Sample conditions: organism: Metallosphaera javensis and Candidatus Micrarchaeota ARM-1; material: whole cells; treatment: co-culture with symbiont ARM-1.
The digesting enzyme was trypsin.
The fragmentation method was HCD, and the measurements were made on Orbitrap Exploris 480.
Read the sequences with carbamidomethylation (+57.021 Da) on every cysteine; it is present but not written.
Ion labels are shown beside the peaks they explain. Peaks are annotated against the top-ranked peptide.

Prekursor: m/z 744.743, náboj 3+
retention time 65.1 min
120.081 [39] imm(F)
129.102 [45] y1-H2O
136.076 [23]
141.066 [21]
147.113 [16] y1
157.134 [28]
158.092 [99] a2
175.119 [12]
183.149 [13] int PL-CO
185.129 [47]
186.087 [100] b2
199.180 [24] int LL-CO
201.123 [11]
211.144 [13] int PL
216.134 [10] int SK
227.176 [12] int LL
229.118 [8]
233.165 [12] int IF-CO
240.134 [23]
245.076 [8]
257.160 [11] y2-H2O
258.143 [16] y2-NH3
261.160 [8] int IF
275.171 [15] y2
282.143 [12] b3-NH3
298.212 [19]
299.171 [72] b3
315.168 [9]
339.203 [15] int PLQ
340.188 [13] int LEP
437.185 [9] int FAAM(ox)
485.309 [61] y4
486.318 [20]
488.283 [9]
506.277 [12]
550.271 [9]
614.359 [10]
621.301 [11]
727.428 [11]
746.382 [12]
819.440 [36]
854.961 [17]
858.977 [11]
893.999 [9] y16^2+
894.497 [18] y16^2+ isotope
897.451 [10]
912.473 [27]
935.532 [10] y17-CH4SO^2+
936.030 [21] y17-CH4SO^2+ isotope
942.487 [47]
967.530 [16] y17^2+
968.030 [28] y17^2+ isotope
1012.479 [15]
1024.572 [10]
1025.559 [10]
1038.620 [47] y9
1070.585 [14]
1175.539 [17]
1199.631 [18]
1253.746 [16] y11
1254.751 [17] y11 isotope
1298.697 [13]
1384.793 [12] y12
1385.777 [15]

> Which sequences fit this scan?
NAIFAAM(ox)LMSKPTLLEPLQK (fairly high); alternatively NAIFAAMLM(ox)SKPTLLEPLQK (very low)
Probable second peptide in the scan: IALIDAPLEVEKPELDAEIR, charge 3, m/z 745.42; its peaks: 175.119 is y1, 185.129 is b2, 298.212 is b3, 488.283 is y4, 942.487 is y8, 1070.585 is y9, 1199.631 is y10, 1298.697 is y11